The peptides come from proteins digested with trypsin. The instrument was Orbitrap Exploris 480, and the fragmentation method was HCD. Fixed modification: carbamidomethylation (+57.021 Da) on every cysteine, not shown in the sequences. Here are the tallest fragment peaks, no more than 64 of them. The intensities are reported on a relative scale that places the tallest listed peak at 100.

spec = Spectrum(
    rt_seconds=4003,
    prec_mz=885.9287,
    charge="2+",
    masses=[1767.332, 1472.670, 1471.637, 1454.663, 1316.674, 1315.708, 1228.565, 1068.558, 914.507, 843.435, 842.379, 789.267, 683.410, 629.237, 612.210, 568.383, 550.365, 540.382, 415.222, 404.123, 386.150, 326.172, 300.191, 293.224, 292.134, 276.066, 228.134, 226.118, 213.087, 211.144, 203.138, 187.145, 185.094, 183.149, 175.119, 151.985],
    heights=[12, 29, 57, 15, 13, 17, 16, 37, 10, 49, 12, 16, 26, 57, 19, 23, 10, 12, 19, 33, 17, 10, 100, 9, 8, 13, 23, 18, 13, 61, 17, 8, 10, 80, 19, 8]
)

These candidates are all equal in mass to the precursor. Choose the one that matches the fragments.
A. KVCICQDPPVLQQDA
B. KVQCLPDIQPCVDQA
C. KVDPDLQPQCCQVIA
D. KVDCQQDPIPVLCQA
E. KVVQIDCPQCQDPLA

The answer is KVVQIDCPQCQDPLA, option E. Count of matched b and y ions: 0 for A, 0 for B, 1 for C, 0 for D and 8 for E.

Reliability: secure
Annotated peaks:
  185.09 internal DP-CO
  203.14 y2
  211.14 b2-NH3
  213.09 internal DP
  226.12 internal PQ
  228.13 internal VQ
  276.07 internal DC
  300.19 y3
  326.17 internal DPL
  386.15 internal CPQ
  404.12 internal CQD
  415.22 y4
  550.37 b5-H2O
  568.38 b5
  629.24 internal PQCQD
  683.41 b6
  843.44 b7
  1068.56 b9
  1228.57 b10
  1454.66 b12-NH3